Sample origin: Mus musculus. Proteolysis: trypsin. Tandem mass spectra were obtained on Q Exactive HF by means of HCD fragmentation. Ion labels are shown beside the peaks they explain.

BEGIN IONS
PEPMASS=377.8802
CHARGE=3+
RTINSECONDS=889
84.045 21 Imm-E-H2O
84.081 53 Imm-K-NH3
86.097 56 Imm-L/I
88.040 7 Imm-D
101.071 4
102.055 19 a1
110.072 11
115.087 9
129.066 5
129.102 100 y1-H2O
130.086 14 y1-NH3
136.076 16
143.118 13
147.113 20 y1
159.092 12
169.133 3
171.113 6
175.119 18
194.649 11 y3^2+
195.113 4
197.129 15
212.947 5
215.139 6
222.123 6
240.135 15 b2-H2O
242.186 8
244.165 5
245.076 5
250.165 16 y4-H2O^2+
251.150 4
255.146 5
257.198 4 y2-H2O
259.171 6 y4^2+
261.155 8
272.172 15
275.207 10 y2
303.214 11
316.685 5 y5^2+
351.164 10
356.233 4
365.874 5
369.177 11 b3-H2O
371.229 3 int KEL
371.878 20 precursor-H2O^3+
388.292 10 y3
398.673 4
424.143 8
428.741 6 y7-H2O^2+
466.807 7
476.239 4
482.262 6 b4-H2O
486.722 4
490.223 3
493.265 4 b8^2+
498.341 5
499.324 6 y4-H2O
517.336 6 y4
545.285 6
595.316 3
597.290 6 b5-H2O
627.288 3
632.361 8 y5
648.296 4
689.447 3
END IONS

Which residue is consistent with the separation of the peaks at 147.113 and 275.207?
The gap is 128.094, which matches lysine (K), residue mass 128.095.

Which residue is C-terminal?
K (lysine).

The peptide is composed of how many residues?
It contains 9 residues.

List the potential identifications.
EKELDELKK
Match probability: 99%
Runners-up: nothing close

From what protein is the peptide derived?
Sodium/potassium-transporting ATPase subunit alpha-2 (Atp1a2, Q6PIE5), residues 27 to 35.